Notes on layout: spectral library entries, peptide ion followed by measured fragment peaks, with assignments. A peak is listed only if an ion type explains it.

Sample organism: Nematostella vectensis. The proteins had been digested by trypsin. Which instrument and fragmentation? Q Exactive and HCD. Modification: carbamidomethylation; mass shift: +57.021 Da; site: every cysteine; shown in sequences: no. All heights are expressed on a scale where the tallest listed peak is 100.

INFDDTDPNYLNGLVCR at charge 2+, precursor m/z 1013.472
175.120	8	y1
200.140	7	a2
211.108	4	b2-NH3
212.104	4	internal PN
228.135	45	b2
234.124	9	internal NF-CO
235.109	2	internal FD-CO
262.120	9	internal NF
263.104	2	internal FD
277.158	2	internal YL
314.099	2	internal DDT-H2O
332.110	3	internal DDT
335.150	21	y2
375.207	5	b3
377.146	4	internal NFD
378.131	8	internal FDD
434.219	21	y3
479.177	3	internal FDDT
490.233	3	b4
492.172	3	internal NFDD
547.306	3	y4
603.309	3	y10(2+)
604.330	16	y5
605.249	3	b5
706.307	2	b6
718.370	27	y6
803.320	2	b7-H2O
804.310	3	b7-NH3
821.330	11	b7
831.454	24	y7
994.507	14	y8
1108.556	4	y9
1188.591	4	y10-NH3
1205.614	100	y10
1320.644	21	y11
1421.695	13	y12
1536.705	7	y13
1651.748	12	y14
Confidence: very likely

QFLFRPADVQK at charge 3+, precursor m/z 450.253
101.072	27	a1
120.081	100	F immonium
129.103	66	y1-H2O
130.087	33	y1-NH3
147.113	41	y1
248.140	8	a2
257.161	8	y2-H2O
258.123	7	b2-H2O
258.146	14	y2-NH3
275.172	5	y2
374.243	6	y3
389.215	7	b3
407.234	13	y7(2+)
444.247	16	precursor-H2O(3+)
472.253	6	y8-NH3(2+)
479.252	35	b8-H2O(2+)
480.769	36	y8(2+)
528.788	13	b9-H2O(2+)
537.307	22	y9(2+)
610.843	5	y10(2+)
657.360	10	y6
958.477	8	b8-NH3
Confidence: near certain

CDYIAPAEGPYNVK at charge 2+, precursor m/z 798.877
129.102	1	y1-H2O
133.044	10	a1
136.076	14	Y immonium
147.114	1	y1
169.098	2	internal AP
248.071	4	a2
249.160	9	internal YI-CO
251.103	1	internal DY-CO
258.056	2	b2-H2O
276.066	62	b2
277.155	6	internal YI
279.099	5	internal DY
348.193	1	internal YIA
355.164	1	internal PAEG
360.226	3	y3
375.170	1	internal PYN
392.183	10	internal DYI
411.134	18	a3
421.119	3	b3-H2O
439.130	100	b3
463.222	5	internal DYIA
487.753	3	y9(2+)
523.274	3	y10(2+)
524.218	13	a4
552.214	13	b4
603.320	1	y5-NH3
620.342	7	y5
623.252	7	b5
677.364	20	y6
806.403	7	y7
877.441	6	y8
957.478	4	y9-NH3
974.496	92	y9
1027.532	1	y10-H2O
1045.535	56	y10
1158.621	11	y11
1321.682	4	y12
Confidence: near certain